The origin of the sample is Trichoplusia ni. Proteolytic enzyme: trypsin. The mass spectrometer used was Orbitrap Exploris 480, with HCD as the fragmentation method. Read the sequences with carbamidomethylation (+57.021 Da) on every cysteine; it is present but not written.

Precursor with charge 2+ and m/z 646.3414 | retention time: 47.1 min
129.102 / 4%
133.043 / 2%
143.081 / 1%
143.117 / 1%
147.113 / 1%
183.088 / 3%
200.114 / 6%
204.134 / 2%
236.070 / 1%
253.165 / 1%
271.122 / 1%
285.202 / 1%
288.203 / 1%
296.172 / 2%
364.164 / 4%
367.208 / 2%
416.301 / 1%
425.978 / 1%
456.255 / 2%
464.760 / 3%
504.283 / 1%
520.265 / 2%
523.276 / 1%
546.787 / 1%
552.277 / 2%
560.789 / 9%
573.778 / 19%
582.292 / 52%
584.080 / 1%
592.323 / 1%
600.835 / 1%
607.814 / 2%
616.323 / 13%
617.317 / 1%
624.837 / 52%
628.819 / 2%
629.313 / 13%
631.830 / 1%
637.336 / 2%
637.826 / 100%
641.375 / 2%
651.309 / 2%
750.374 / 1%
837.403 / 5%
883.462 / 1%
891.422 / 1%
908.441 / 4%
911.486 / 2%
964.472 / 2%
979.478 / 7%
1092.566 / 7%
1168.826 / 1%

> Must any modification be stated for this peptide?
Yes; carbamylation on the N-terminus.

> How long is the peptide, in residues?
The peptide is 11 residues long.

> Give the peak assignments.
129.102 y1-H2O; 133.043 imm(C(cam)); 143.081 int. AA; 147.113 y1; 200.114 b1; 204.134 y2; 285.202 a2; 296.172 b2-NH3; 364.164 y3; 367.208 b3-NH3; 464.760 b8 2+; 520.265 y4; 546.787 y10 2+; 637.336 precursor-H2O 2+; 637.826 precursor-NH3 2+; 641.375 b6; 651.309 y5; 750.374 y6; 837.403 y7; 891.422 y8-NH3; 908.441 y8; 911.486 b8-NH3; 979.478 y9; 1092.566 y10

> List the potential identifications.
(+43.01)-RLAASVMRCGK (0.90)

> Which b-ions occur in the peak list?
b1, b6 and b8.

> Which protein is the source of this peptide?
Ribosomal protein L19 (LOC113496638, A0A7E5VTX2), residues 9 to 19.